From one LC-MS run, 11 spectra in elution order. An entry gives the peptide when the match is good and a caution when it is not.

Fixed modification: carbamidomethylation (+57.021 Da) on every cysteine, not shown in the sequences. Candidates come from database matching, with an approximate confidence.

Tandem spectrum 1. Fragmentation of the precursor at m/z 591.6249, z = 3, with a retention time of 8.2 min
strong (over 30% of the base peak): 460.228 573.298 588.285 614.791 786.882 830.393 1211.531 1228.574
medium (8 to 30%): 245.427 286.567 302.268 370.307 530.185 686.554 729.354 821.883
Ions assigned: 460.228: y(4) | 588.285: y(5) | 614.791: y(10)++ | 729.354: y(12)++ | 786.882: y(13)++ | 821.883: y(14)-NH3++ | 830.393: y(14)++ | 1228.574: y(10)
What it could be:
#1 LSDTKPNDNK[+72.0211]QNNGR (35%)

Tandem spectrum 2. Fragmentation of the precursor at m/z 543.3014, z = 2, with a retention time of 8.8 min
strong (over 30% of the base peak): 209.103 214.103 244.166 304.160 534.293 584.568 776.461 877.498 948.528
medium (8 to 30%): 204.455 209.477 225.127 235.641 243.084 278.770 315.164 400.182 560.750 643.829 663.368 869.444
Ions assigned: 209.103: b(2) | 534.293: prec-H2O++ | 663.368: y(5) | 877.498: y(7) | 948.528: y(8)
What it could be:
#1 HATLQK[+72.0211]STK (80%)
#2 HATLQKSTK[+72.0211] (5%)
Localization is not certain.
Protein: Transcription intermediary factor 1-beta (TRIM28, Q13263)

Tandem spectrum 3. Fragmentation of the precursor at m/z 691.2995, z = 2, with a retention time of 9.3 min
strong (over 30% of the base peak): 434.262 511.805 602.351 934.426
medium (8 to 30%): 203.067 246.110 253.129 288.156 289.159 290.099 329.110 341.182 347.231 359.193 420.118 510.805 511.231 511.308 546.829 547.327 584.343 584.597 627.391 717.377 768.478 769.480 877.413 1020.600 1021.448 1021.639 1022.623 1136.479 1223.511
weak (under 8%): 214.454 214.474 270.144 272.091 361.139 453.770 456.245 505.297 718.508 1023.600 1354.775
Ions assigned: 203.067: internal SD | 246.110: b(3) | 270.144: internal SK[+72.0211]-H2O | 288.156: internal SK[+72.0211] | 290.099: internal SDS | 347.231: y(2) | 359.193: y(6)++ | 361.139: b(4) | 420.118: internal DSGC | 434.262: y(3) | 456.245: internal PASK[+72.0211] | 505.297: y(4) | 511.231: y(9)++ | 584.343: y(5)-H2O | 602.351: y(5) | 717.377: y(6) | 877.413: y(7) | 934.426: y(8) | 1021.448: y(9) | 1136.479: y(10) | 1223.511: y(11)
What it could be:
#1 SASDSGCDPASK[+72.0211]K (85%)
Molecular formula: C53H88N16O25S; Error: +1.2 ppm; Explained intensity: 58%; Protein: Lysine-specific demethylase 3B (KDM3B, Q7LBC6); Order not shown by the fragments: S1-A2, K12-K13

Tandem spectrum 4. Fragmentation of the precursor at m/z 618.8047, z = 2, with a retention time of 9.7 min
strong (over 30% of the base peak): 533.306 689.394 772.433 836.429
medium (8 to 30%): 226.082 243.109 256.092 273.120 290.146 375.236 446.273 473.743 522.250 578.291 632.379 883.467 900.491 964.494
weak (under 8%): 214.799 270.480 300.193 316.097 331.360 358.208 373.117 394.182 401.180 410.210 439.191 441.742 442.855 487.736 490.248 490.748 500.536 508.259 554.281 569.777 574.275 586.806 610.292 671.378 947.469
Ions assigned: 243.109: internal NQ | 256.092: b(3)-NH3 | 273.120: b(3) | 358.208: y(2)-NH3 | 375.236: y(2) | 401.180: b(4) | 410.210: y(7)-NH3++ | 446.273: y(3) | 473.743: y(8)-H2O++ | 533.306: y(4) | 586.806: prec-CH4SO++ | 610.292: prec-NH3++ | 632.379: y(5) | 671.378: y(6)-H2O | 689.394: y(6) | 772.433: y(7)-CH4SO | 836.429: y(7) | 900.491: y(8)-CH4SO | 947.469: y(8)-NH3 | 964.494: y(8)
What it could be:
#1 SANQM[+15.9949]GVSAK[+72.0211]R (90%)
Molecular formula: C48H85N17O19S; Error: +1.6 ppm; Explained intensity: 76%; Protein: Mediator of RNA polymerase II transcription subunit 27 (MED27, Q6P2C8); Order not shown by the fragments: S1-N3, K10-R11

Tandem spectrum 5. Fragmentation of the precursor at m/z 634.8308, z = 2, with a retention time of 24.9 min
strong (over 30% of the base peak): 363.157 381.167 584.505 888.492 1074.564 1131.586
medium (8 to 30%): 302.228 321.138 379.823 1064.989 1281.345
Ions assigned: 363.157: b(3)-H2O | 381.167: b(3) | 888.492: y(8) | 1074.564: y(9) | 1131.586: y(10)
What it could be:
#1 HGWTQGK[+72.0211]GLGR (30%)

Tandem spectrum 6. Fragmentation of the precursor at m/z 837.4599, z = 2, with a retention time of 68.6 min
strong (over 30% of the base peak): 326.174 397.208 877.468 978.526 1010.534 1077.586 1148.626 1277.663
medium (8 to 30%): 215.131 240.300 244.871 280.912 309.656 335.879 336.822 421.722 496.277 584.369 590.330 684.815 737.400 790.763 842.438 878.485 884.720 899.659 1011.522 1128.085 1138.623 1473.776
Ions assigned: 397.208: internal PVEA | 496.277: internal PVEAV | 590.330: y(5) | 737.400: y(13)++ | 877.468: y(7) | 978.526: y(8) | 1077.586: y(9) | 1148.626: y(10) | 1277.663: y(11) | 1473.776: y(13)
What it could be:
#1 TVPVEAVTSK[+72.0211]TSNIR (75%)

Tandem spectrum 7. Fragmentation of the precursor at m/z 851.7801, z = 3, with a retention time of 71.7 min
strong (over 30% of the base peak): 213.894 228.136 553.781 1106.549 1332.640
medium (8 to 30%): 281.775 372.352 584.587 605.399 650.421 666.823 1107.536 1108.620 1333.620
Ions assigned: no assignments
What it could be: unidentified

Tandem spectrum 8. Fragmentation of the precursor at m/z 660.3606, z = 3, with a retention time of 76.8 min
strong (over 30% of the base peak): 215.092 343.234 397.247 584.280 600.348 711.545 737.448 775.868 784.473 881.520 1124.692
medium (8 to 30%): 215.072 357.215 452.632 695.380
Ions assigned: 357.215: y(5)++ | 600.348: y(4) | 695.380: y(11)++ | 784.473: y(6) | 881.520: y(7)
What it could be:
#1 VVVEYHEELPALK[+72.0211]QPR (40%)

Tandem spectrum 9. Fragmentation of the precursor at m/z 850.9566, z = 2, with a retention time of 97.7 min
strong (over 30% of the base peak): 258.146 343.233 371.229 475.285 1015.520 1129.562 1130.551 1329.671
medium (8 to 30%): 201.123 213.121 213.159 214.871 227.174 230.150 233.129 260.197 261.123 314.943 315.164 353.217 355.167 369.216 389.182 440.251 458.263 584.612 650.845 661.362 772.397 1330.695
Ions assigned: 201.123: internal IS | 230.150: a(2) | 258.146: b(2) | 260.197: y(2) | 315.164: internal SLN | 343.233: a(3) | 353.217: b(3)-H2O | 371.229: b(3) | 440.251: b(4)-H2O | 458.263: b(4) | 475.285: y(4) | 661.362: y(5) | 772.397: y(6)-NH3 | 1015.520: y(8) | 1129.562: y(9) | 1329.671: y(11)
What it could be:
#1 K[+72.0211]GISLNPEQWSQLK as its M+1 isotope (90%)
Molecular formula: C76H122N20O24; Explained intensity: 67%; Protein: Activated RNA polymerase II transcriptional coactivator p15 (SUB1, P53999); Order not shown by the fragments: K1-G2, P7-Q9, S11-Q12, L13-K14

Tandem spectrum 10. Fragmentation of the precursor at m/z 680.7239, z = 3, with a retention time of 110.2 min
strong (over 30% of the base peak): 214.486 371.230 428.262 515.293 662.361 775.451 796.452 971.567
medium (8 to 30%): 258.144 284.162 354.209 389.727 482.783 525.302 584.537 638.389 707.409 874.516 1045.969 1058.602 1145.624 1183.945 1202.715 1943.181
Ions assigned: 258.144: b(2) | 284.162: internal SPV | 371.230: b(3) | 389.727: b(8)-H2O++ | 428.262: y(4) | 482.783: b(10)-H2O++ | 515.293: y(5) | 525.302: internal PLGSAV | 638.389: b(6) | 662.361: y(6) | 707.409: b(7)-H2O | 775.451: y(7) | 796.452: b(8) | 874.516: y(8) | 971.567: y(9) | 1058.602: y(10) | 1145.624: y(11)
What it could be:
#1 K[+72.0211]GLPLGSAVSSPVLFSPVGR (75%)

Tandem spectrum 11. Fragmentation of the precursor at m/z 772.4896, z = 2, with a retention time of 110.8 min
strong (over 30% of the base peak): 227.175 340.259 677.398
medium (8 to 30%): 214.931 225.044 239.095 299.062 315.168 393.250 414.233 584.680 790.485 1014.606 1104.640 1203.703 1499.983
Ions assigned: 227.175: b(2) | 315.168: internal NK[+72.0211] | 340.259: b(3) | 393.250: y(3) | 414.233: internal VNK[+72.0211] | 677.398: y(6) | 790.485: y(7) | 1104.640: y(9) | 1203.703: y(10)
What it could be:
#1 IILVNK[+72.0211]LGQVFVK as its M+1 isotope (90%)
Molecular formula: C74H127N17O18; Explained intensity: 75%; Protein: Histone-lysine N-methyltransferase 2B (KMT2B, Q9UMN6); Order not shown by the fragments: N5-K6, G8-V10, F11-K13

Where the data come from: Taxonomy: Homo sapiens. The study asks whether the sirtuins SIRT1 and SIRT3 remove lysine lactylation (Kla) and which proteins they target. Proteins from wild-type, SIRT1 knockout and SIRT3 knockout HepG2 cells were digested, and lactylated or acetylated peptides were enriched with pan-specific antibodies and quantified. The sample: strain: HepG2; material: cells; health: hepatoblastoma; genotype: SIRT1 knockout; extract: lysine lactylation peptide enrichment (pan anti-Kla). The digesting enzyme was trypsin. Run on Q Exactive HF, fragmented with HCD.